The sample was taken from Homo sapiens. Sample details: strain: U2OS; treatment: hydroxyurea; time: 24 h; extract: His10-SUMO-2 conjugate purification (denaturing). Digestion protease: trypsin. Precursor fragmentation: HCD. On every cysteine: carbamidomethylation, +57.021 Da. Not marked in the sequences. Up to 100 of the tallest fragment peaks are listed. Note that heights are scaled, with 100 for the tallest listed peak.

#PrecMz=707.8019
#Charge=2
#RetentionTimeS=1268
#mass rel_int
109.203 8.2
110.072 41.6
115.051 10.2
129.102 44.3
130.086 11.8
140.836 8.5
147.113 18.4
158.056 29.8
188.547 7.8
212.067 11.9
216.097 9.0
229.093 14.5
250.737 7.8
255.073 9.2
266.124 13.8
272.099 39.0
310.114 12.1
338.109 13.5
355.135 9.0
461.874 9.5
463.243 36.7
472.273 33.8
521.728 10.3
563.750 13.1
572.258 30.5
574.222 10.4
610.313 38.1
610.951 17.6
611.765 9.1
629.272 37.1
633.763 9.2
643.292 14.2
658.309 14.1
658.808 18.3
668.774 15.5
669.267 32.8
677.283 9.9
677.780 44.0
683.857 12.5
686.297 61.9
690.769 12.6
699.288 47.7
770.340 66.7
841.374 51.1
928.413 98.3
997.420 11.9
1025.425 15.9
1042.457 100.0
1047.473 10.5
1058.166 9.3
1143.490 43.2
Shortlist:
  (carb)-NNTNSACFCRK | 99%
Molecular formula: C54H87N21O20S2
Precursor error: +1.0 ppm
Intensity explained: 61%
Protein: DNA cross-link repair 1A protein (DCLRE1A, Q6PJP8)
Residues: 498-508
Precursor neutral mass: 1413.589 Da
Order not fixed by the main ion series: C9-R10
Labelled peaks: 147.113 = y1, 463.243 = y3, 610.313 = y4, 770.340 = y5, 841.374 = y6, 928.413 = y7, 1042.457 = y8, 521.728 = y8(2+), 1143.490 = y9, 572.258 = y9(2+), 629.272 = y10(2+), 158.056 = b1, 272.099 = b2, 574.222 = b5, 129.102 = y1-18, 130.086 = y1-17, 1025.425 = y8-17, 563.750 = y9-17(2+), 255.073 = b2-17, 355.135 = b3-18, 699.288 = parent-17(2+), 216.097 = internal NT